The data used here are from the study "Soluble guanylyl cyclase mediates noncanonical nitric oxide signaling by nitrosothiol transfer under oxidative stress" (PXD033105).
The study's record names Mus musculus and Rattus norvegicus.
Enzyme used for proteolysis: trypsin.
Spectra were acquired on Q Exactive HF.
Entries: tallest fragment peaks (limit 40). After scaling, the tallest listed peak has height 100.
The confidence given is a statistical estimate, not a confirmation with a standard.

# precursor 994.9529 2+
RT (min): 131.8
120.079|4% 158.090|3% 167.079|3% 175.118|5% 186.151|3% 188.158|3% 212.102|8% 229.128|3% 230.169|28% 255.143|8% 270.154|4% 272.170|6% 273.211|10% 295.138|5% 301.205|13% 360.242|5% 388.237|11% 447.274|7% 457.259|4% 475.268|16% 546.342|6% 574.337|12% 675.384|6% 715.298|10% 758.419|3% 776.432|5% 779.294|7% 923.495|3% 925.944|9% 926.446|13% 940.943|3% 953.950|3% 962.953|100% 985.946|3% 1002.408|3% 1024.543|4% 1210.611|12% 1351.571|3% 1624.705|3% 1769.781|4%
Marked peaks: y1 +R (175.118), y2 +P (272.170), y6 (779.294), b1 +[TMT6plex]-A (301.205), b2 +S (388.237), b3 +S (475.268), b4 +V (574.337), b5 +T (675.384), b6 +T (776.432), b7 +F (923.495), b8 +T (1024.543), b10 +GE (1210.611), y1-NH3 (158.090), y2-NH3 (255.143), y6-CH4SO (715.298), y9-CH4SO (1002.408), y12-CH4SO (1351.571), y15-CH4SO (1624.705), b3-H2O (457.259), b6-H2O (758.419), a1 (273.211), a2 (360.242), a3 (447.274), a4 (546.342), precursor-CH4SO++ (962.953), precursor-H2O++ (985.946), int(PN) (212.102), imm(F) (120.079), intact tag (230.169)
Top candidate: [TMT6plex]-ASSVTTFTGEPNM[Oxidation]C[Methylthio]PR, high
Modifications: a TMT 6/10/11-plex tag on the N-terminus, oxidation on M13 and methylthio (MMTS) blocking on C14; Molecular formula: C79[13C]4H134N21[15N]O28S3; Monoisotopic mass: 1987.9005 Da; Mass error: -4.6 ppm; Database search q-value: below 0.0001; Neutral mass: 1987.891 Da; Stretches of unproven order: G9-E10, P11-C14